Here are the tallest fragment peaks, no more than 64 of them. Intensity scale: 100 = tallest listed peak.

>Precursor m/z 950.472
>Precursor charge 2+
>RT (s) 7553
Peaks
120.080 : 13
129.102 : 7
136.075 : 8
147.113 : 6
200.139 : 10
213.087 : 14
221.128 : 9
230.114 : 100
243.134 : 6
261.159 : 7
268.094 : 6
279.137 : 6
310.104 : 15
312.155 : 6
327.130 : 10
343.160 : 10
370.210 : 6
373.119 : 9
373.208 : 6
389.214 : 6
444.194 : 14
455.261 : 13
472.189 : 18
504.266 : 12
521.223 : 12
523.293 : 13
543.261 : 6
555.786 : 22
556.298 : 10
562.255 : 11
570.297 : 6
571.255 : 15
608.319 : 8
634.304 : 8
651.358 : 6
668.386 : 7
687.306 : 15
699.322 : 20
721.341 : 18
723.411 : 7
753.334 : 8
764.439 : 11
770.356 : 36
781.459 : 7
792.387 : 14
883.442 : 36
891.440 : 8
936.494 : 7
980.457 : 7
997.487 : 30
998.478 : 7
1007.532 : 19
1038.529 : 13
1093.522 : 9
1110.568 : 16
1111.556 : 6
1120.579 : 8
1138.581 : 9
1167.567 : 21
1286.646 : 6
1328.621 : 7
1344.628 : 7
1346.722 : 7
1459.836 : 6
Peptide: C[+57.0215]PDVVQALNLM[+15.9949]SVINPN, probability 99%
Modifications: carbamidomethylation on C1 and oxidation on M11
Formula: C80H134N22O27S2
Monoisotopic mass: 1898.9230 Da
Intensity explained: 46%
Backbone bonds with an ion: 10 of 16
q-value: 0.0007
Protein: Alkyl hydroperoxide reductase subunit F (ahpF, P66012)
Protein positions: 130-146
Taxon: Staphylococcus aureus
Neutral mass: 1898.929 Da
Termini: one end was not made by the enzyme
Residues the ladder does not order: C1-D3, M11-S12, V13-N15, P16-N17
Fragment ions:
213.087 → y2-NH3
230.114 → y2
312.155 → internal PDV
327.130 → y3-NH3
373.119 → b3
444.194 → a4
472.189 → b4
543.261 → a5
556.298 → y5
571.255 → b5
699.322 → b6
753.334 → b7-NH3
770.356 → b7
883.442 → b8
980.457 → b9-NH3
997.487 → b9
1093.522 → b10-NH3
1110.568 → b10
1344.628 → b12

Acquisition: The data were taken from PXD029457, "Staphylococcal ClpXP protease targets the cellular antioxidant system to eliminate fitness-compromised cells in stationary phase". In terms of species, the sample is from Staphylococcus aureus. Protease: trypsin. The mass spectrometer was Orbitrap Fusion Lumos.